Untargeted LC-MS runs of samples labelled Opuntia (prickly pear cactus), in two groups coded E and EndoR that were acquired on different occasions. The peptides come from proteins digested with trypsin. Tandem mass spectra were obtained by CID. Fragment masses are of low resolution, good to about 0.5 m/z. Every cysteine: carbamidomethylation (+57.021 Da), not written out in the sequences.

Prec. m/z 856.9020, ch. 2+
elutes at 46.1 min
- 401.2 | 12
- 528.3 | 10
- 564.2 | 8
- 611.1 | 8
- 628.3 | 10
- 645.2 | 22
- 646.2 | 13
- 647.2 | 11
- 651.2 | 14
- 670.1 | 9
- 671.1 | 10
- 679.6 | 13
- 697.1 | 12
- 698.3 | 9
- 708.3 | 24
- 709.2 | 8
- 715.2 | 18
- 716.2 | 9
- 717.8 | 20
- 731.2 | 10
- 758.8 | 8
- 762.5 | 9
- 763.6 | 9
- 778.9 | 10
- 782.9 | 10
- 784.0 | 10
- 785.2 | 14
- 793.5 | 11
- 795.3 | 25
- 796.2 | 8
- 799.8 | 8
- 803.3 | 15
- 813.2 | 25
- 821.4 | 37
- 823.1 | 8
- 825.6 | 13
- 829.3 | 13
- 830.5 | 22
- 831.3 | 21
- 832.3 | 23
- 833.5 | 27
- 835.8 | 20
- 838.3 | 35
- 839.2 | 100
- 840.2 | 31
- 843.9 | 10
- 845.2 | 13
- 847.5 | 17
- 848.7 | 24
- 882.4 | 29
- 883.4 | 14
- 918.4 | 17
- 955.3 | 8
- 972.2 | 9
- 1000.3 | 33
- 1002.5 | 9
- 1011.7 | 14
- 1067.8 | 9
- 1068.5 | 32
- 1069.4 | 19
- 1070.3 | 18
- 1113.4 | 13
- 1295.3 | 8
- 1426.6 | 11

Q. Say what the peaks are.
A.
- y3, 401.2
- y4, 564.2
- b6, 645.2
- y5, 651.2
- y6, 708.3
- y6 isotope, 709.2
- y7, 795.3
- y7 isotope, 796.2
- y15 2+, 799.8
- a8, 803.3
- y8, 882.4
- y8 isotope, 883.4
- b9, 918.4
- y10, 1068.5
- y10 isotope, 1069.4
- b13-NH3, 1295.3

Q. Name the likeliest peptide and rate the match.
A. DATEEVGESSGSYIIR
Match confidence: near certain

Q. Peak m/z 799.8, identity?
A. The signal at m/z 799.8 is annotated y15 2+: the last 15 residues (ATEEVGESSGSYIIR), charge 2+.

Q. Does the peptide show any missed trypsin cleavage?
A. None were missed.

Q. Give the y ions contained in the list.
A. y3, y4, y5, y6, y7, y8, y10 and y15.

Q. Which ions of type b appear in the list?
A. b6 and b9.